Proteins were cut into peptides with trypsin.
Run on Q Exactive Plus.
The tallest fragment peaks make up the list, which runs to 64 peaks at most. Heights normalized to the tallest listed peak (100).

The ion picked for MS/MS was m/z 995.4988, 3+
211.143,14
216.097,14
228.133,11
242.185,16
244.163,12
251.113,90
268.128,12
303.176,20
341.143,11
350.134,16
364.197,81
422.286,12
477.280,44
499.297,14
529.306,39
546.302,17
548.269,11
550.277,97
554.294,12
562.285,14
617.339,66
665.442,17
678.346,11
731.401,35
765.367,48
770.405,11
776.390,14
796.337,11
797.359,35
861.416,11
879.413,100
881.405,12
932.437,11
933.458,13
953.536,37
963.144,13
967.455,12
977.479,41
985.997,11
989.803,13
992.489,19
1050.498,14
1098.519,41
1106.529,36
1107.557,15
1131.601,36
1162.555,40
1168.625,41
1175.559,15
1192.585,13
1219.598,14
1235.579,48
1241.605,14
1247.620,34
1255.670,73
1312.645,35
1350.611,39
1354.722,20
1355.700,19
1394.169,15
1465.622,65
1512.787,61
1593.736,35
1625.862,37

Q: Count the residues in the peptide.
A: 26 residues long.

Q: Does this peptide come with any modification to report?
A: No, nothing to report.

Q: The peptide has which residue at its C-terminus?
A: R, arginine.

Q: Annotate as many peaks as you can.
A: 550.28 [y_4], 678.35 [y_5], 765.37 [y_6], 879.41 [y_7], 992.49 [y_8], 1106.53 [y_9], 1235.58 [y_10], 1350.61 [y_11], 1465.62 [y_12], 1593.74 [y_13], 797.36 [y_13++], 1098.52 [y_19++], 1162.56 [y_20++], 1247.62 [y_22++], 548.27 [b_5], 1131.60 [b_11], 861.42 [y_7-H2O], 228.13 [int(GGL)], 350.13 [int(YEG)]

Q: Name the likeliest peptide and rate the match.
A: VVYEGLKGGLDFLKDDENINSQPFMR - 99%

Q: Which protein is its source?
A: Ribulose bisphosphate carboxylase large chain (rbcL, Q9TK52), residues 192 to 217.

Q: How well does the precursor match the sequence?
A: That is an error of -0.1 ppm, since the calculated m/z is 995.4989.

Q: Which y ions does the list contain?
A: y4, y5, y6, y7, y8, y9, y10, y11, y12, y13, y19, y20 and y22.

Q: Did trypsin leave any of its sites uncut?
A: Cleavage was missed after K7 and K14, for a total of 2.